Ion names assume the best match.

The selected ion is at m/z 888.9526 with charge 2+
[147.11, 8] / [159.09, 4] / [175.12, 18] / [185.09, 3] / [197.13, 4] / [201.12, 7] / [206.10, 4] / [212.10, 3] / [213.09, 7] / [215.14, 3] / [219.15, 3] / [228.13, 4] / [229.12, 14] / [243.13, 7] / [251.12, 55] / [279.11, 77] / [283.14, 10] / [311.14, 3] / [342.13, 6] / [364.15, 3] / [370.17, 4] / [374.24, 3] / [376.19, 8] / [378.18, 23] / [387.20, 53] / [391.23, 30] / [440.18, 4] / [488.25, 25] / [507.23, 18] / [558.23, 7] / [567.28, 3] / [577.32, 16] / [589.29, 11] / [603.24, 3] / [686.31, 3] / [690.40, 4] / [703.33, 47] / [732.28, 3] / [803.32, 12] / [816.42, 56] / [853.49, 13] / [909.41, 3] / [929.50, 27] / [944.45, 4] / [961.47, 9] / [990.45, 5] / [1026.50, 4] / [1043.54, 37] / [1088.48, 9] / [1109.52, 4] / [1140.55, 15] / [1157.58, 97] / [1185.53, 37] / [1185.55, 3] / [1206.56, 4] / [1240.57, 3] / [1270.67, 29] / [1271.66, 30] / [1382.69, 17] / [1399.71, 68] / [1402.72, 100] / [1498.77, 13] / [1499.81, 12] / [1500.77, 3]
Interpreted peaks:
y1: 175.12
int(PD-CO): 185.09
int(VE-CO): 201.12
int(PD): 213.09
int(EL-CO): 215.14
int(LN): 228.13
int(VE): 229.12
int(EL): 243.13
a2: 251.12
b2: 279.11
y3-NH3: 370.17
int(FVE): 376.19
b3: 378.18
y3: 387.20
y4: 488.25
b4: 507.23
y5: 589.29
y6-NH3: 686.31
y6: 703.33
y7: 816.42
y8: 929.50
b8-NH3: 944.45
b8: 961.47
y9: 1043.54
y10-NH3: 1140.55
y10: 1157.58
y11: 1270.67
y12-NH3: 1382.69
y12: 1399.71
y13: 1498.77
Interpretation: MFVELNNLLNTTPDR
Probability: 99%
Close rivals: none found
Elemental formula: C77H125N21O25S | Monoisotopic mass: 1775.8876 Da | Intensity explained: 68% | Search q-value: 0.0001 | Protein: Elongator complex protein 6 (ELP6, Q0PNE2) | Taxon: Homo sapiens | Neutral mass: 1775.891 Da | Order taken from the database: M1-F2, P13-D14

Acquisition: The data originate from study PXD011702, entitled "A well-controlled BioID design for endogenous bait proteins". The sample material stems from Homo sapiens. Experimental condition: strain: HCT116; material: cells; treatment: doxorubicin and biotin; dose: doxorubicin 1 µM; biotin 50 µM; time: 24 h; medium: McCoy's 5A with dialyzed FBS; extract: streptavidin enrichment of biotinylated proteins. Proteins were subjected to digestion with trypsin. Instrument | Q Exactive. Peaks come from MaxQuant's processed lists, in which most multiply charged fragments are given as 1+.